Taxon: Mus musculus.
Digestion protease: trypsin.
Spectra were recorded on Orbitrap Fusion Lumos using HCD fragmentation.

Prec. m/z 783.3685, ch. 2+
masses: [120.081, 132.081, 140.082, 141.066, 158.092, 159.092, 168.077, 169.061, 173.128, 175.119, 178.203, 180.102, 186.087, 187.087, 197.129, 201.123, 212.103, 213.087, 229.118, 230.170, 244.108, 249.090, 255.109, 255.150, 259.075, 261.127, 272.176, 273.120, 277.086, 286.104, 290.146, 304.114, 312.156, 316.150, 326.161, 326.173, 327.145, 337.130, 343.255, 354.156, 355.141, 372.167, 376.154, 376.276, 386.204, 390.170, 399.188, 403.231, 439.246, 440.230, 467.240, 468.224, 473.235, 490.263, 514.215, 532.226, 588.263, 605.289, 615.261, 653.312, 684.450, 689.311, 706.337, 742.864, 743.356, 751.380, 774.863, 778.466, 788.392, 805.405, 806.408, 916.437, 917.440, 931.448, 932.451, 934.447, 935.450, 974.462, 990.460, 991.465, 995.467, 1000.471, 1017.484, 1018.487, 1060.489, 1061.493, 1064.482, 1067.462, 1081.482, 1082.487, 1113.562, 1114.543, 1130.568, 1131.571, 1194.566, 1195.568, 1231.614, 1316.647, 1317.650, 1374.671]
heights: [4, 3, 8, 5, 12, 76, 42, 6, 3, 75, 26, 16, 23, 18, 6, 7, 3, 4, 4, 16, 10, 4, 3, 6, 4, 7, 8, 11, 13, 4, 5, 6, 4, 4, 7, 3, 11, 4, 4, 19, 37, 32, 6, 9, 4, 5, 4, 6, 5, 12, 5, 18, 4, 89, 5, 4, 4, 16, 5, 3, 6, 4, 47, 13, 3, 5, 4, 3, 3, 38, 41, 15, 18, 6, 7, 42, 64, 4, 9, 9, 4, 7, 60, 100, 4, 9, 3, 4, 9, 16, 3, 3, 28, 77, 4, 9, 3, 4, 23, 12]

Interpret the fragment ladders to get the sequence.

The precursor ion (m/z 783.3685, charge 2+) has a neutral mass of 1564.722 Da.

For the y series, read from the C-terminus and start from water plus a proton (19.018):
y1 175.119: +156.101 = R
y2 290.146: +115.027 = D
y3 403.231: +113.085 = L/I
y4 490.263: +87.032 = S
y5 605.289: +115.026 = D
y6 706.337: +101.048 = T
y7 805.405: +99.068 = V
y8 934.447: +129.042 = E
y9 1081.482: +147.035 = M(+15.99)
y10 1194.566: +113.084 = L/I
From: last y ion; to: whole peptide (MH+); difference: 371.16 = residues left unassigned

b-ion ladder, read starting at the N-terminus, from a single proton (1.007):
b2 186.087: +185.080 = a gap that could be A + N, or G + Q
b3 372.167: +186.080 = W

What the steps support is <185.080>WLM(ox)EVTDSLDR; they leave the rest open. Each L may be isoleucine.

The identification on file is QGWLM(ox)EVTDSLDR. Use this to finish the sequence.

Gap 185.080 -> QG (185.080)
The whole peptide comes to 1564.719 Da, against 1564.722 measured.

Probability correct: 0.99
Ion assignments: 175.119 (y1), 290.146 (y2), 403.231 (y3), 490.263 (y4), 605.289 (y5), 706.337 (y6), 805.405 (y7), 934.447 (y8), 1081.482 (y9), 1194.566 (y10), 186.087 (b2), 372.167 (b3), 273.120 (y2-NH3), 386.204 (y3-NH3), 473.235 (y4-NH3), 588.263 (y5-NH3), 689.311 (y6-NH3), 916.437 (y8-H2O), 1017.484 (y9-CH4SO), 1130.568 (y10-CH4SO), 1316.647 (y11-CH4SO), 168.077 (b2-H2O), 169.061 (b2-NH3), 354.156 (b3-H2O), 355.141 (b3-NH3), 467.240 (b4-H2O), 468.224 (b4-NH3), 615.261 (b5-NH3), 158.092 (a2), 173.128 (internal VT-CO), 201.123 (internal VT), 229.118 (internal EV), 244.108 (internal GW), 249.090 (internal M(ox)E-CO), 259.075 (internal M(ox)E-H2O), 261.127 (internal LM(ox)), 277.086 (internal M(ox)E), 286.104 (internal TDS-H2O), 304.114 (internal TDS), 316.150 (internal VTD), 376.154 (internal M(ox)EV), 390.170 (internal LM(ox)E), 159.092 (immonium W)